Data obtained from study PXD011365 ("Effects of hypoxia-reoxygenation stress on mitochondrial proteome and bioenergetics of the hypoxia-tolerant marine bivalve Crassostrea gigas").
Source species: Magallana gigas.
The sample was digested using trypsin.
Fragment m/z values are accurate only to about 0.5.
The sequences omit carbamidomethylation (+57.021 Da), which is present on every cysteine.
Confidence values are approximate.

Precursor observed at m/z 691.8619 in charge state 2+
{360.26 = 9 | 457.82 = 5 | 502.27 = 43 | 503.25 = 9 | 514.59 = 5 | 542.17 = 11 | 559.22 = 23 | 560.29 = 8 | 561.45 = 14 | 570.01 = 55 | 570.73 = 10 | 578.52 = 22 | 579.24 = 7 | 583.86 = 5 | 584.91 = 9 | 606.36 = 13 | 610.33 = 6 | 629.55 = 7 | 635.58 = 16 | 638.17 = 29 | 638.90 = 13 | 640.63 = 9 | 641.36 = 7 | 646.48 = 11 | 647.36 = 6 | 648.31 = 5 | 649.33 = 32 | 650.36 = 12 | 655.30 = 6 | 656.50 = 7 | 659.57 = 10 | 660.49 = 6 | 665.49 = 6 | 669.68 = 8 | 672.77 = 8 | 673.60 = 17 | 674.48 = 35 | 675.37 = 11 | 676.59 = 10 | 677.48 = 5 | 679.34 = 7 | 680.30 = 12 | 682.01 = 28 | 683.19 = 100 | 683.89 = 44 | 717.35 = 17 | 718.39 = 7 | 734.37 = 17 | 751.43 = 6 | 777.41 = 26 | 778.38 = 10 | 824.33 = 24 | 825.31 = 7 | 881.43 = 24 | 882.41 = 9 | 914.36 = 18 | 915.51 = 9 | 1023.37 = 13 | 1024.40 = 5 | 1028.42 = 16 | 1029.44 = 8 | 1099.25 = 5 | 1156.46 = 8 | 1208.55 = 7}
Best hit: LIQNHQFPTER (near certain)
Monoisotopic mass: 1381.7102 Da; Precursor mass error: -0.7 ppm; Backbone bonds with an ion: 8 of 10; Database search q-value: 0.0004; Residues whose order the peaks leave open: P8-E10
Ion assignments:
ion	m/z
y7²⁺	457.82
y4	502.27
y4 13C	503.25
y9-H2O²⁺	570.01
b5	606.36
y10²⁺	635.58
y5	649.33
y5 13C	650.36
p-H2O²⁺	683.19
b6-NH3	717.35
b6-NH3 13C	718.39
b6	734.37
y6	777.41
y6 13C	778.38
b7	881.43
b7 13C	882.41
y7	914.36
y7 13C	915.51
y8	1028.42
y8 13C	1029.44
y9	1156.46
b10	1208.55